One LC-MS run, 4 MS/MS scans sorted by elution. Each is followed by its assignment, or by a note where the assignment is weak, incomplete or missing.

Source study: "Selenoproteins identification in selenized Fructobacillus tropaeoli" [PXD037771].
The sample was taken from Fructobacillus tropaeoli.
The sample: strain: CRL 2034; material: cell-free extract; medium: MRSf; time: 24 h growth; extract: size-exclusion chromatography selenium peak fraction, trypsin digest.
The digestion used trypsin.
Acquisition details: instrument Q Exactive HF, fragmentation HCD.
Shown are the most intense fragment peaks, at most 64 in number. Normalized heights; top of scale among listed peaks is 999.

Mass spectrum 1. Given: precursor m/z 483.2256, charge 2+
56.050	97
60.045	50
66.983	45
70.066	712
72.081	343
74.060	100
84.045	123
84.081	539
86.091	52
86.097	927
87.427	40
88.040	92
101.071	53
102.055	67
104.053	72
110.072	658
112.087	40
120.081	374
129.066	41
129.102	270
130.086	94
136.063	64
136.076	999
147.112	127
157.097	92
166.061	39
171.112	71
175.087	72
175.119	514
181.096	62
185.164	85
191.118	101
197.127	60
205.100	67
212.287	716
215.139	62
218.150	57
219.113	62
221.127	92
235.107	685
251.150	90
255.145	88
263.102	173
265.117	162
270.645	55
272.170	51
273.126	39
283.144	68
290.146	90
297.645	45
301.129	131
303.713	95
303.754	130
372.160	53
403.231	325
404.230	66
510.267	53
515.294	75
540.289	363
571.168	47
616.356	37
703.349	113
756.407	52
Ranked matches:
1) DFYHLDR (confidence 70%)
Fragment annotation: immonium L/I = 86.10 | a1+ = 88.04 | immonium H = 110.07 | immonium R-NH3 = 112.09 | immonium F = 120.08 | immonium Y = 136.08 | y1+ = 175.12 | a2+ = 235.11 | internal HL = 251.15 | b2+ = 263.10 | y4++ = 270.65 | y2+ = 290.15 | internal YH = 301.13 | y3+ = 403.23 | y4+ = 540.29 | y5+ = 703.35

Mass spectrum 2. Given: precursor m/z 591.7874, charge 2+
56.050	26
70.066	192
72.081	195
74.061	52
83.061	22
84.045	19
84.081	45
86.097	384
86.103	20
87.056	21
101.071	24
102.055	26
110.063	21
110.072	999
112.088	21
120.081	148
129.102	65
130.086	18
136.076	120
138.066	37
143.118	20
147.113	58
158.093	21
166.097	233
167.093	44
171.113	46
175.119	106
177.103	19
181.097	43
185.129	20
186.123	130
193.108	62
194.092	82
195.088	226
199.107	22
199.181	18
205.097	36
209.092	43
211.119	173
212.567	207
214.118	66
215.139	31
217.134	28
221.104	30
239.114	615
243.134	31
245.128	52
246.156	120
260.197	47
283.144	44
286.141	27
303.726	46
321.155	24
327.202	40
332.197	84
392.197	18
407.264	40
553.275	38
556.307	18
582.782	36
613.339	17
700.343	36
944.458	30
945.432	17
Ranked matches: no reliable match

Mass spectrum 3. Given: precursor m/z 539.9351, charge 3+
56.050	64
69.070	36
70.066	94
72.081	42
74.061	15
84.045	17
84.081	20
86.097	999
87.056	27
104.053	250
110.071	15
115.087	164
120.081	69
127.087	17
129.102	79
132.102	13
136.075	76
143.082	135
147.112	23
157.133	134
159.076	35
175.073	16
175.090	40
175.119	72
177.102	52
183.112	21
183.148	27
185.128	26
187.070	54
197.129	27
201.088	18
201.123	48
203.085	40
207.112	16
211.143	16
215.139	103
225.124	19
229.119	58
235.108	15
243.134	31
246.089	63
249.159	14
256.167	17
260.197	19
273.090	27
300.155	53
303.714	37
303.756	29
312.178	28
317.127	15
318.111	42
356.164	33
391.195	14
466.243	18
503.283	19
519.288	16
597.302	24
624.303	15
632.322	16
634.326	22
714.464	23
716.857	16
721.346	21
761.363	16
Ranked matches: unidentified

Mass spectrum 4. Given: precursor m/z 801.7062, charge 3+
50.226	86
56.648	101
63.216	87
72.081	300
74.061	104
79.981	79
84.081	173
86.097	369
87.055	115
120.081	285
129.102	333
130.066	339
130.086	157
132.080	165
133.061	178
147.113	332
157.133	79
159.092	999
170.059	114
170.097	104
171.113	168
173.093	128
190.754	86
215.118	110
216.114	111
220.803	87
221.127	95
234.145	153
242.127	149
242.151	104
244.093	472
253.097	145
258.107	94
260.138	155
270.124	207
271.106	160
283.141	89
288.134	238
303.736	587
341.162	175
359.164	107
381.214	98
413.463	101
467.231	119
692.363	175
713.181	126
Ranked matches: unknown